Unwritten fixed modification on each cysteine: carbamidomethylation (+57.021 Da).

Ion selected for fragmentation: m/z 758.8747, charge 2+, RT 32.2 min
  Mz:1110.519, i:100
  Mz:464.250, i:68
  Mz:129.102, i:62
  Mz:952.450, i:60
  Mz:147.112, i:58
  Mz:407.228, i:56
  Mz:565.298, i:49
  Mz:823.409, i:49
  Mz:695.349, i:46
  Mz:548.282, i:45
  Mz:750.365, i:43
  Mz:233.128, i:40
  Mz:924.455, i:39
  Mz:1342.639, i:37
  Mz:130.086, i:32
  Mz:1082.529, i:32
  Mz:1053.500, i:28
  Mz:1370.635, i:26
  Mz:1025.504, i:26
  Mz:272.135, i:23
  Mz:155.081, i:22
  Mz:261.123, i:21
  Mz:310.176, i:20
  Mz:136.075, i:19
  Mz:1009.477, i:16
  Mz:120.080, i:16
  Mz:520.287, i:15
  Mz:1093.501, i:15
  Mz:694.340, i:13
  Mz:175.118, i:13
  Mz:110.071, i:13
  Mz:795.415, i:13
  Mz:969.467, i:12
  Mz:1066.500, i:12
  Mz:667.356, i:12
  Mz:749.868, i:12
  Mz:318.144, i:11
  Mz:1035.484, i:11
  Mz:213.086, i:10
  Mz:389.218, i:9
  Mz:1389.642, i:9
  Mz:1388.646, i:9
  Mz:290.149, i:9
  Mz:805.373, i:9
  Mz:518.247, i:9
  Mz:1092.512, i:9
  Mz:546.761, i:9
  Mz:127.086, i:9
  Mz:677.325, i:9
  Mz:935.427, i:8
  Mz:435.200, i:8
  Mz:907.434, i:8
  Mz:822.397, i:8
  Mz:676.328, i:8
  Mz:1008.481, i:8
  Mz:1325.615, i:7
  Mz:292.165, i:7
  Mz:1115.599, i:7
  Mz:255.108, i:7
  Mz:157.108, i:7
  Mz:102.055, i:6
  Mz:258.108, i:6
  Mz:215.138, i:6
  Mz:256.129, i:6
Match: RDYLFQETGPYK
Probability correct: 99%
Chemical formula: C70H101N17O21
Share of listed intensity explained: 90%
Bond coverage: 10 of 11
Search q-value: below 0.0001
Neutral mass: 1515.735 Da
Residues the ladder does not order: R1-D2
Ion assignments: 102.055 -> imm. E; 120.080 -> imm. F; 127.086 -> internal GP-CO; 129.102 -> y1-H2O+; 130.086 -> y1-NH3+; 136.075 -> imm. Y; 147.112 -> y1+; 155.081 -> internal GP; 233.128 -> internal PY-CO; 255.108 -> b2-NH3+; 256.129 -> internal TGP; 258.108 -> internal QE; 261.123 -> internal PY; 272.135 -> b2+; 292.165 -> y2-H2O+; 310.176 -> y2+; 318.144 -> internal GPY; 389.218 -> y3-H2O+; 407.228 -> y3+; 435.200 -> b3+; 464.250 -> y4+; 518.247 -> b8-H2O++; 520.287 -> a4+; 546.761 -> b9-H2O++; 548.282 -> b4+; 565.298 -> y5+; 667.356 -> a5+; 676.328 -> y6-H2O+; 694.340 -> y6+; 695.349 -> b5+; 749.868 -> p-H2O++; 750.365 -> p-NH3++; 795.415 -> a6+; 805.373 -> y7-NH3+; 822.397 -> y7+; 823.409 -> b6+; 924.455 -> a7+; 935.427 -> b7-NH3+; 952.450 -> b7+; 969.467 -> y8+; 1025.504 -> a8+; 1035.484 -> b8-H2O+; 1053.500 -> b8+; 1082.529 -> a9+; 1092.512 -> b9-H2O+; 1093.501 -> b9-NH3+; 1110.519 -> b9+; 1342.639 -> y11-H2O+; 1370.635 -> b11+

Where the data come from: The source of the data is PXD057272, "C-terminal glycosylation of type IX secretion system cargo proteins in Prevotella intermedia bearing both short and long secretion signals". Derived from Prevotella intermedia ATCC 25611 = DSM 20706. Conditions of this sample: strain: ATCC 25611; medium: brain-heart infusion and tryptic soy broth with hemin, vitamin K and cysteine; time: 24 h growth. Digestion of the proteins employed trypsin. The peptides were measured on Orbitrap Fusion Lumos.